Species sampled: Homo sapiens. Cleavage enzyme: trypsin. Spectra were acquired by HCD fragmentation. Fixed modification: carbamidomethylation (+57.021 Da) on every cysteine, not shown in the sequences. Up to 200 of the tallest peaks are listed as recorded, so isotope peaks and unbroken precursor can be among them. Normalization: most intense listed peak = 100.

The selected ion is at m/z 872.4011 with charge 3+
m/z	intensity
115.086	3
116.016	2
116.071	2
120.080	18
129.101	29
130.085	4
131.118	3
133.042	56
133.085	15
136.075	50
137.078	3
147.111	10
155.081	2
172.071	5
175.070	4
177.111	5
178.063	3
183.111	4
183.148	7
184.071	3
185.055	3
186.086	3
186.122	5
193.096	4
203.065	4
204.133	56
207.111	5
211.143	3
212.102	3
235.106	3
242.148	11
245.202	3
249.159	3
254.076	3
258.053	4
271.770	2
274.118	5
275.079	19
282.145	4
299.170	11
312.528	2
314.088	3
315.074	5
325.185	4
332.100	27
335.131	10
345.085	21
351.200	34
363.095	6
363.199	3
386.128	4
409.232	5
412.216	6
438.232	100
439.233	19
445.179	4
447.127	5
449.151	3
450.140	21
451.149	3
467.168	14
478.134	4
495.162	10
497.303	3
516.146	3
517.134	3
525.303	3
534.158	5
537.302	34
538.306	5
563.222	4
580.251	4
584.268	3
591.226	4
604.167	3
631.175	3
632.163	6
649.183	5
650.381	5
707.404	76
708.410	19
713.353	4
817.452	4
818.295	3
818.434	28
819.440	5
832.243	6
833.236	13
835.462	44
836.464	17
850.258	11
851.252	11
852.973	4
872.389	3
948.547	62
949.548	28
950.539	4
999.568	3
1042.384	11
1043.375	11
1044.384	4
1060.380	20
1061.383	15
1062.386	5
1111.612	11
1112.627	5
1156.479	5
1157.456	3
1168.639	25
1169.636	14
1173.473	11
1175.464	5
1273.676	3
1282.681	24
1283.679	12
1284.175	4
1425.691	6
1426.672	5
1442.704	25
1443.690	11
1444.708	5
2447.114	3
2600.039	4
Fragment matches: y1 +K at 147.111, y2 +G at 204.133, y3 +F at 351.200, y4 +S at 438.232, y5 +V at 537.302, y6 +L at 650.381, y7 +G at 707.404, y8 +Q at 835.462, y9 +L at 948.547, y10 +Y at 1111.612, y11 +G at 1168.639, y12 +N at 1282.681, y13 +C at 1442.704, b2 +DS at 203.065, b3 +C at 363.095, b5 +NG at 534.158, b6 +D at 649.183, b9 +SGG at 850.258, b11 +PL at 1060.380, b12 +I at 1173.473, y1-H2O at 129.101, y1-NH3 at 130.085, y2-H2O at 186.122, y8-H2O at 817.452, y8-NH3 at 818.434, y8-H2O(2+) at 409.232, y13-NH3 at 1425.691, b2-H2O at 185.055, b3-H2O at 345.085, b5-H2O at 516.146, b5-NH3 at 517.134, b6-H2O at 631.175, b6-NH3 at 632.163, b9-H2O at 832.243, b9-NH3 at 833.236, b11-H2O at 1042.384, a2 at 175.070, precursor(3+) at 872.389, internal-GP at 155.081, internal-NG at 172.071, internal-PL-CO at 183.148, internal-QG at 186.086, internal-SF-CO at 207.111, internal-PL at 211.143, internal-GGP at 212.102, internal-SF at 235.106, internal-LQ at 242.148, internal-IC at 274.118, internal-CN at 275.079, internal-LQG at 299.170, internal-GGPL at 325.185, internal-CNG at 332.100, internal-NGY at 335.131, internal-CNGD at 447.127, internal-CNGY at 495.162, imm. F at 120.080, imm. C(cam) at 133.042, imm. Y at 136.075, imm. Y M+1 at 137.078, y4 M+1 at 439.233, y5 M+1 at 538.306, y7 M+1 at 708.410, y8-NH3 M+1 at 819.440, y8 M+1 at 836.464, y9 M+1 at 949.548, b11 M+1 at 1061.383, b11 M+2 at 1062.386, y11 M+1 at 1169.636, y12 M+1 at 1283.679
Possible sequences:
#1 DSCNGDSGGPLICNGYLQGLVSFGK, probability 0.99
Mods: only the fixed ones
Chemical formula: C110H171N31O39S2
Mass error: +0.9 ppm
Taxon: Homo sapiens
Order not fixed by the main ion series: D1-S2, N4-G5, S7-G9, P10-L11